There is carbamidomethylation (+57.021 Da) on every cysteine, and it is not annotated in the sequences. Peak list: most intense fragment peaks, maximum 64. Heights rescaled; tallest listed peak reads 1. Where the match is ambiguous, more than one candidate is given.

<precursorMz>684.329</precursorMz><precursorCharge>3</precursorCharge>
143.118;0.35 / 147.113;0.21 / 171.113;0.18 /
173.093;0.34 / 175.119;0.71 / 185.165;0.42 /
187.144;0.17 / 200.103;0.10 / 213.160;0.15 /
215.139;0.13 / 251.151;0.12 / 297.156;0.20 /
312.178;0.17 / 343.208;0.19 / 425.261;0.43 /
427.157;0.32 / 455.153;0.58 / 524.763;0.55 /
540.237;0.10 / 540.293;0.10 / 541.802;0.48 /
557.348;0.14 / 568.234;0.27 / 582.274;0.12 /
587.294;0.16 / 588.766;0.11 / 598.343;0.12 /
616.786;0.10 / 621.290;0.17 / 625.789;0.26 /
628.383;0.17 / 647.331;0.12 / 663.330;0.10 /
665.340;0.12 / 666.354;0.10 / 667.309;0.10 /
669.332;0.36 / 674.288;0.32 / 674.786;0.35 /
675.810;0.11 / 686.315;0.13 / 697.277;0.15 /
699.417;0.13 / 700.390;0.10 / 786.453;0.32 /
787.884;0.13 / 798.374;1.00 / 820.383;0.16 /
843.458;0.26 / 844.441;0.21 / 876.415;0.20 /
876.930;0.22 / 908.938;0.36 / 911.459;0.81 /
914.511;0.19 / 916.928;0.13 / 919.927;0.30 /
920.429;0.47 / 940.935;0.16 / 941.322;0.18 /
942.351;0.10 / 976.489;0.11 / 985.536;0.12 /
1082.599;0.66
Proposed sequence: AVELM[Oxidation]DRTEM[Oxidation]PCQALVR 90%
Modified residues: oxidation on M5 and oxidation on M10 | Chemical formula: C83H143N25O29S3 | Calculated mass: 2049.9646 Da | Intensity explained: 14% | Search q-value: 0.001 | Protein match: Cytoskeleton-associated protein 5 (CKAP5, Q14008) | Position in protein: 626-642 | Taxon: Homo sapiens | Order not fixed by the main ion series: A1-V2, L4-M10, P11-V16
Fragment matches:
- y1 +R, 175.119
- y7, 843.458
- y14++, 876.415
- y15++ +E, 940.935
- b2 +AV, 171.113
- y15-CH4SO++, 908.938
- a2, 143.118

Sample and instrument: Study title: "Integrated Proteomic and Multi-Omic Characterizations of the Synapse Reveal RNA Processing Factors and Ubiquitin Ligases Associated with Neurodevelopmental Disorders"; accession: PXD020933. Organisms in this study: Homo sapiens and Mus musculus. Sample conditions: strain: hiPSC-derived induced neurons; material: induced neurons; time: 3 weeks; extract: postsynaptic density fraction. The digesting enzyme was trypsin. The instrument was Q Exactive, and the fragmentation method was HCD.